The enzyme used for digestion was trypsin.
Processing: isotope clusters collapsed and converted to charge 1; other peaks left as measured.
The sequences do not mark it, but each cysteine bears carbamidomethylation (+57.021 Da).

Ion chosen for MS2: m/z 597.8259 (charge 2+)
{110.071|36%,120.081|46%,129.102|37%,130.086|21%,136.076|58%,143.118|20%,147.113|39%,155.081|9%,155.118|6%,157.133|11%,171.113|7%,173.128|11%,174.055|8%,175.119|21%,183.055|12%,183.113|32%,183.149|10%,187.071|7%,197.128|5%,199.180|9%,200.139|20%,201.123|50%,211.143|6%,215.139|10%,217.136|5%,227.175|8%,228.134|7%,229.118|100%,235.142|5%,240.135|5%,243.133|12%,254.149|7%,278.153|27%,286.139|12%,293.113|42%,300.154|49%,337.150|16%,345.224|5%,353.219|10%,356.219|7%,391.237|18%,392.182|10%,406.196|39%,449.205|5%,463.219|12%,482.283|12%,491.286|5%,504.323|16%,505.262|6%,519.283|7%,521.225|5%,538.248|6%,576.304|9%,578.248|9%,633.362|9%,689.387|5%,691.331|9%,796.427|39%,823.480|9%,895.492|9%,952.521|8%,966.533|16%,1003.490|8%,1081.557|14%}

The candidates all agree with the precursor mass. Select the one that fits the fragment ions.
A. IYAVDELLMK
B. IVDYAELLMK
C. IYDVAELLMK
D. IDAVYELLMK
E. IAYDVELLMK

Selected: D, IDAVYELLMK. b and y ions matched to peaks: 7 for A, 7 for B, 8 for C, 12 for D and 8 for E.

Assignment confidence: almost certain, 99%
Peaks accounted for: y1-18 at 129.102, y1-17 at 130.086, Imm-Y at 136.076, internal AV-28 at 143.118, y1 at 147.113, internal AV at 171.113, internal DA at 187.071, internal LL-28 at 199.180, a2 at 201.123, internal EL-28 at 215.139, internal LL at 227.175, b2 at 229.118, internal EL at 243.133, y2 at 278.153, internal DAV at 286.139, internal YE at 293.113, b3 at 300.154, internal ELL at 356.219, y3 at 391.237, internal VYE at 392.182, internal YEL at 406.196, internal DAVY at 449.205, internal AVYE at 463.219, y4 at 504.323, internal VYEL at 505.262, internal YELL at 519.283, y5 at 633.362, b6 at 691.331, y6 at 796.427, y7 at 895.492, y8 at 966.533, y9 at 1081.557